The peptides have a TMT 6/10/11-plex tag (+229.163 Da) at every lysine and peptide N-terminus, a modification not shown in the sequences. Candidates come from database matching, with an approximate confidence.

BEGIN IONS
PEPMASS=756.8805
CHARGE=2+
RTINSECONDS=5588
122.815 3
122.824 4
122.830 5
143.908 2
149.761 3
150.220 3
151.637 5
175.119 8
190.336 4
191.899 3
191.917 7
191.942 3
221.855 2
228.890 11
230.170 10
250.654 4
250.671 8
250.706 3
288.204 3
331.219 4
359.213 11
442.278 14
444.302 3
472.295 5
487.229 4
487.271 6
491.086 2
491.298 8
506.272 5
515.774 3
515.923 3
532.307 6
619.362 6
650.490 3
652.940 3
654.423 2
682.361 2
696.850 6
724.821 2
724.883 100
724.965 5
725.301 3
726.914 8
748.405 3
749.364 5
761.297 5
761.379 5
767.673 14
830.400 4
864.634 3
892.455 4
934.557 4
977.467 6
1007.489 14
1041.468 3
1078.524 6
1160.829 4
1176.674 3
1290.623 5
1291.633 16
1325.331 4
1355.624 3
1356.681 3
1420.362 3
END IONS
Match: ELFGSEDAM(ox)IR
Certainty: 99%
Other possibilities: none close
Modified residues: oxidation on M9
Calculated mass: 1511.7493 Da
Error: -1.9 ppm
Backbone bonds with an ion: 8 of 10
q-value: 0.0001
Precursor neutral mass: 1511.746 Da
Order not shown by the fragments: G4-E6
Labelled peaks: 175.119 [y1]; 230.170 [cleaved tag]; 288.204 [y2]; 331.219 [a1]; 359.213 [b1]; 442.278 [y4-CH4SO]; 444.302 [a2]; 472.295 [b2]; 506.272 [y4]; 619.362 [b3]; 724.883 [precursor-CH4SO++]; 830.400 [y8-CH4SO]; 892.455 [b6]; 977.467 [y9-CH4SO]; 1007.489 [b7]; 1041.468 [y9]; 1078.524 [b8]

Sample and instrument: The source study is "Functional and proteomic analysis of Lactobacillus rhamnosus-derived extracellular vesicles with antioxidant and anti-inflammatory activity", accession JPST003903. Sample from Lacticaseibacillus rhamnosus. The study compares the proteomes of naturally secreted extracellular vesicles (EVs) and artificially generated cell-derived vesicles (CDVs) from a water kefir isolate of Lactobacillus rhamnosus. The vesicle types were also compared in antioxidant and anti-inflammatory cell assays. Six samples were TMT 6-plex labelled and pooled into one LC-MS/MS run. The sample: strain: BS-Pro-8 (KCTC 15876BP); material: bacterial vesicles (extracellular vesicles and cell-derived vesicles, pooled); method: TMT 6-plex, nano-LC C18, Orbitrap Exploris 480; tmt channels: extracellular vesicles and cell-derived vesicles. Protease: trypsin. Fragmentation: HCD.